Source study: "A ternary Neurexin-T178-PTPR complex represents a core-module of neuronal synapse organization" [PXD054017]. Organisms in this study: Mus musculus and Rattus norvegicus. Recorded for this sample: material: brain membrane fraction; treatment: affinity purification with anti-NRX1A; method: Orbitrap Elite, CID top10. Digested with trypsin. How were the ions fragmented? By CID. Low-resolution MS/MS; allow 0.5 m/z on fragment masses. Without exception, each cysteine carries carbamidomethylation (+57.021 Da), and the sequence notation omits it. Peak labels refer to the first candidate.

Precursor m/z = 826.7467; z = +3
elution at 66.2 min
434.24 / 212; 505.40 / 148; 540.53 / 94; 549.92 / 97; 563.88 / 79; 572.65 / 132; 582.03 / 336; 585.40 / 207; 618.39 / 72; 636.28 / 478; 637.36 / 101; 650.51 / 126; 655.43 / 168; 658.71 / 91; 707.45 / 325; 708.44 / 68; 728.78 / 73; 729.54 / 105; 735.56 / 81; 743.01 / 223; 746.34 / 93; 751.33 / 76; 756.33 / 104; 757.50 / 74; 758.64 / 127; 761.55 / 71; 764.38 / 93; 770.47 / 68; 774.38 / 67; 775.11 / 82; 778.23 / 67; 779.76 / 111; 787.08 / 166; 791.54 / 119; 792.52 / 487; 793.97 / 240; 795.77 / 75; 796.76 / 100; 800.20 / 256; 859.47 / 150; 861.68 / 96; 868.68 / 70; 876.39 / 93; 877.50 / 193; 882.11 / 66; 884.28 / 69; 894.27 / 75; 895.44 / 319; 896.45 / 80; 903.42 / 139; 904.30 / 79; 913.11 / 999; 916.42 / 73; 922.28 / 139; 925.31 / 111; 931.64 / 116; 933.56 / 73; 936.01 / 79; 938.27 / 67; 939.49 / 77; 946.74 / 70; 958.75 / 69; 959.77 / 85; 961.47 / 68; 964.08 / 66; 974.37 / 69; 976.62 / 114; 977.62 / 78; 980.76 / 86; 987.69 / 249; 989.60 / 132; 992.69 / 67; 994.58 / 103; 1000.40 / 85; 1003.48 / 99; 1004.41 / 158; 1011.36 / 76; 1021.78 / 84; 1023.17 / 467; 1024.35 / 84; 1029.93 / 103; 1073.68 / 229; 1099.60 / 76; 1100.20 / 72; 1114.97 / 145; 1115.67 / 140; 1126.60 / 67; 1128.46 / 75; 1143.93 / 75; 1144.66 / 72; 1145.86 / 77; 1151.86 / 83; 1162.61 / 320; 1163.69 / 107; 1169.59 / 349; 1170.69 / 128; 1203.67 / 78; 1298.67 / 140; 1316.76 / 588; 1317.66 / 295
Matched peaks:
- 913.11: b(19)-H2O^2+
- 1316.76: b(13)
- 792.52: b(16)^2+
- 636.28: y(6)
- 1023.17: b(21)^2+
- 1169.59: b(12)
- 582.03: y(12)^2+
- 707.45: y(7) or b(14)^2+
- 1162.61: y(12)
- 895.44: y(9)
- 1317.66: b(13) M+1
- 987.69: b(20)^2+
- 1073.68: b(22)^2+
- 743.01: b(15)^2+
- 434.24: y(4)
- 585.40: b(12)^2+
- 877.50: b(18)-H2O^2+ or y(9)-H2O
- 655.43: y(13)^2+
- 505.40: y(5)
- 1298.67: b(13)-H2O
- 1170.69: b(12) M+1
- 1163.69: y(12) M+1
- 994.58: y(10)
- 637.36: y(6) M+1
- 896.45: y(9) M+1
- 618.39: y(6)-H2O
Sequences that fit:
1) LPSLQTGNTDAAFPAVSTAMATTGR (confidence 90%)
Elemental formula: C105H172N30O37S
Calculated mass: 2477.2220 Da
Explained intensity: 51%
Cleavages seen: 8 of 24
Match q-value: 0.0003
Precursor neutral mass: 2477.218 Da